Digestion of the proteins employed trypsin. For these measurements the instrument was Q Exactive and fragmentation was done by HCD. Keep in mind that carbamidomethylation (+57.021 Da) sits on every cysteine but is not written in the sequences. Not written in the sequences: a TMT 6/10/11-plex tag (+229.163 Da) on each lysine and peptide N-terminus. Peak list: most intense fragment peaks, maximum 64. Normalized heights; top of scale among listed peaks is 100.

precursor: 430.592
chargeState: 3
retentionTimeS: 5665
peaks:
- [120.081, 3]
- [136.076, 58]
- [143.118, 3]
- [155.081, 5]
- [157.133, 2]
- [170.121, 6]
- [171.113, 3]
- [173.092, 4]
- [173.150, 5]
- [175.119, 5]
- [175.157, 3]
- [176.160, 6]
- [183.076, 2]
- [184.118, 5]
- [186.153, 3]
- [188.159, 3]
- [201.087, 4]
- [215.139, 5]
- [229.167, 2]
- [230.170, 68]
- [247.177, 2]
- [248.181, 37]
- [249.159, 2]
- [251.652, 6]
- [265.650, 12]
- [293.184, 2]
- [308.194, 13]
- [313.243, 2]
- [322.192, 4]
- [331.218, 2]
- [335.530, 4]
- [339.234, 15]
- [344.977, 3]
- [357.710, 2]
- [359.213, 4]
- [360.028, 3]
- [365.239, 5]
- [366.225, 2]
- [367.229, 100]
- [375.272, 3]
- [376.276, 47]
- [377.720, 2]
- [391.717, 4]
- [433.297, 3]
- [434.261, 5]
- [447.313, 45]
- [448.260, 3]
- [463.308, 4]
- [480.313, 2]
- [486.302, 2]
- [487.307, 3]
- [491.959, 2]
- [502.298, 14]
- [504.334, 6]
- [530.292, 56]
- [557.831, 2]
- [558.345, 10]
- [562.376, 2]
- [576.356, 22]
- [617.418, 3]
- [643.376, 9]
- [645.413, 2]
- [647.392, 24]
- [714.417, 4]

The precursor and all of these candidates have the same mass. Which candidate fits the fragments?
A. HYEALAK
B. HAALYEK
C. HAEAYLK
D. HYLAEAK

Answer: D (HYLAEAK). The b and y ion matches total 6 for A, 3 for B, 3 for C and 12 for D.

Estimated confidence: near certain
Fragment matches: y1 376.276; y2 447.313; y3 576.356; y4 647.392; b1 367.229; b1^2+ 184.118; b2 530.292; b2^2+ 265.650; b3 643.376; b3^2+ 322.192; b4 714.417; b4^2+ 357.710; y3-H2O 558.345; a1 339.234; a2 502.298; int AE-CO 173.092; int AE-H2O 183.076; int AE 201.087; immonium Y 136.076; intact tag 230.170